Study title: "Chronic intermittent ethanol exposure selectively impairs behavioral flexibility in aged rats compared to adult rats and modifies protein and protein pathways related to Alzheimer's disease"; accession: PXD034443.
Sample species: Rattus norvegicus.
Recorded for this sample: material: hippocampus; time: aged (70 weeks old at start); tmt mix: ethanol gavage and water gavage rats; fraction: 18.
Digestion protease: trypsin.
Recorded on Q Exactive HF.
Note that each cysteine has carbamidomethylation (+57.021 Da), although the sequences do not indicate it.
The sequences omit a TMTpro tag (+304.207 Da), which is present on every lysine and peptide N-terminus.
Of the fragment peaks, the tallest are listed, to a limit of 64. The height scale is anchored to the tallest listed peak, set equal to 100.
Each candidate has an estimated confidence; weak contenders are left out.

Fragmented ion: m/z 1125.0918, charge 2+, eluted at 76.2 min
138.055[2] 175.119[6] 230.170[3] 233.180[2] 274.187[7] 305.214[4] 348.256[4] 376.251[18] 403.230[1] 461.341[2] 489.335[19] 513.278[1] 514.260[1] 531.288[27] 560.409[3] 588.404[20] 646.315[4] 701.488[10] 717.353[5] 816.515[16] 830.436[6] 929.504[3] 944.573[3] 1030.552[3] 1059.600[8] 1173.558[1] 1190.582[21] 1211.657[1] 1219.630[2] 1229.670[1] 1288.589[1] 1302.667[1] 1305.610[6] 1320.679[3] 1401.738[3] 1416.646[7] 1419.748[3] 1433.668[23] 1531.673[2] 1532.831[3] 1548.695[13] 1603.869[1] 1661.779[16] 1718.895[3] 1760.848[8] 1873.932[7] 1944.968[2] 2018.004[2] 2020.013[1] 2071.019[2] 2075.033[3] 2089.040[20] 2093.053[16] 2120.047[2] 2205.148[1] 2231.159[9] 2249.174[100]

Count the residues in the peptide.
Residue count: 17.

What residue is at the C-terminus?
Residue: arginine (R).

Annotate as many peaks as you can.
y1 = 175.119, y2 = 274.187, intact tag = 305.214, a1 = 348.256, b1 = 376.251, y3 = 403.230, a2 = 461.341, b2 = 489.335, y4-H2O = 513.278, y4-NH3 = 514.260, y4 = 531.288, a3 = 560.409, b3 = 588.404, y5 = 646.315, b4 = 701.488, y6 = 717.353, b5 = 816.515, y7 = 830.436, y8 = 929.504, b6 = 944.573, y9 = 1030.552, b7 = 1059.600, y10-NH3 = 1173.558, y10 = 1190.582, b8 = 1219.630, y11-NH3 = 1288.589, b9-H2O = 1302.667, y11 = 1305.610, b9 = 1320.679, b10-H2O = 1401.738, y12-NH3 = 1416.646, b10 = 1419.748, y12 = 1433.668, y13-NH3 = 1531.673, b11 = 1532.831, y13 = 1548.695, b12 = 1603.869, y14 = 1661.779, b13 = 1718.895, y15 = 1760.848, y16 = 1873.932, prec = 2249.174

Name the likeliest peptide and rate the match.
ALVLDQDCTVLADQEVR
P(correct): 0.99

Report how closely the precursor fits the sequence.
The theoretical m/z is 1125.0920, which gives an error of -0.2 ppm.

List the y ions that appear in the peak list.
y1, y2, y3, y4, y5, y6, y7, y8, y9, y10, y11, y12, y13, y14, y15 and y16.

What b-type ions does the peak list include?
b1, b2, b3, b4, b5, b6, b7, b8, b9, b10, b11, b12 and b13.

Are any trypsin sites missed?
No site was missed.